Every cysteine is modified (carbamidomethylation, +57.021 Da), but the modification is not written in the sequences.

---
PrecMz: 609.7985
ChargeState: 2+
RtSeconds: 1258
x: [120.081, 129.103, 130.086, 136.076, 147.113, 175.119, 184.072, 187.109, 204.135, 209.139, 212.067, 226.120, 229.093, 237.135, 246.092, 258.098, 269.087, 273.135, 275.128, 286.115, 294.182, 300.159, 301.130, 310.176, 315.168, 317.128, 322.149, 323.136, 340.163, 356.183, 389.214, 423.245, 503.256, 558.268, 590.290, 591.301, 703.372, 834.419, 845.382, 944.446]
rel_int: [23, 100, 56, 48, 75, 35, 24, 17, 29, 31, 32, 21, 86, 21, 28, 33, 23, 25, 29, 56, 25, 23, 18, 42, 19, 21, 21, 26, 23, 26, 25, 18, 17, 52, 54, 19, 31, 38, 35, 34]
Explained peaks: 129.103 y(1)-18; 229.093 b(2); 147.113 y(1); 130.086 y(1)-17; 286.115 b(3); 590.290 y(6); 834.419 y(8); 212.067 b(2)-17; 703.372 y(7); 204.135 y(2); 389.214 y(4); 269.087 b(3)-17; 315.168 y(3)-17; 187.109 y(2)-17; 503.256 y(5)
ID: NNGVMISNGQGK
Estimated probability: 99%
Chemical formula: C48H83N17O18S
Monoisotopic mass: 1217.5823 Da
Error: +0.1 ppm
Matched intensity: 48%
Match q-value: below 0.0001
Protein: Large ribosomal subunit assembly factor BipA (typA, B4EZC1)
Location: 484-495
Protein's organism: Proteus mirabilis
Stretches of unproven order: G9-Q10

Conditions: Species listed for the study: Candida albicans and Proteus mirabilis HI4320. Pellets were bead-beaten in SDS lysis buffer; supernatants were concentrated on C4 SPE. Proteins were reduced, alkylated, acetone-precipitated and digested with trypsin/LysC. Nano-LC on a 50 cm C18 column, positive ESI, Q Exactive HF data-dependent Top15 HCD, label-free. Sample details: strain: HI4320; medium: KBM cell culture medium; treatment: none (unconditioned medium); time: 5 h. The protease used was trypsin. Note that the instrument was Q Exactive HF.